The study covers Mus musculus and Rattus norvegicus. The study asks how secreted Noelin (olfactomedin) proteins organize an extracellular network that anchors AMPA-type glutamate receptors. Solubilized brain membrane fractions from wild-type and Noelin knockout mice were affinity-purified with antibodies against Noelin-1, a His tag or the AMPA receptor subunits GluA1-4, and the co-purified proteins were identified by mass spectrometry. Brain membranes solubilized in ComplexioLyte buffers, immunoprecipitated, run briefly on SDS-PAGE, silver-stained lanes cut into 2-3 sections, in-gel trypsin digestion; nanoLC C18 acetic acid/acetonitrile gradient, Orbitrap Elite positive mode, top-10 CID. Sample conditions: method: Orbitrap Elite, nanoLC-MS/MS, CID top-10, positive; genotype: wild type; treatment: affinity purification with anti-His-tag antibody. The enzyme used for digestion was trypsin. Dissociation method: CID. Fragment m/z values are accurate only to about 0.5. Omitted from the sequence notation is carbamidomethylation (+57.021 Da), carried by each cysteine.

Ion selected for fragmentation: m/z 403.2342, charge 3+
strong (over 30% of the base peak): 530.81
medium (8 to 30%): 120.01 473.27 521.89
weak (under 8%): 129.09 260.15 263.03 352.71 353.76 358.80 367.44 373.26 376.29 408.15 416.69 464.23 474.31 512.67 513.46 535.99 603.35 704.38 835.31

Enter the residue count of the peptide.
The peptide has 10 residues.

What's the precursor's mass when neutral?
1206.681 Da, obtained as 3 × (m/z − 1.00728).

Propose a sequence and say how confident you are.
FDLKTETILK - 99%

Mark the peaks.
120.01: F immonium | 263.03: b2 | 373.26: y3 | 416.69: y7^2+ | 464.23: y8-H2O^2+ | 473.27: y8^2+ | 521.89: y9-H2O^2+ | 530.81: y9^2+ | 603.35: y5 | 704.38: y6

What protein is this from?
Noelin (Olfm1, Q62609, Rattus norvegicus), residues 323 to 332; number of other genes with the same peptide: 1.

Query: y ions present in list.
y3, y5, y6, y7, y8 and y9.

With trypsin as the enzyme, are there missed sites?
After K4; 1 in total.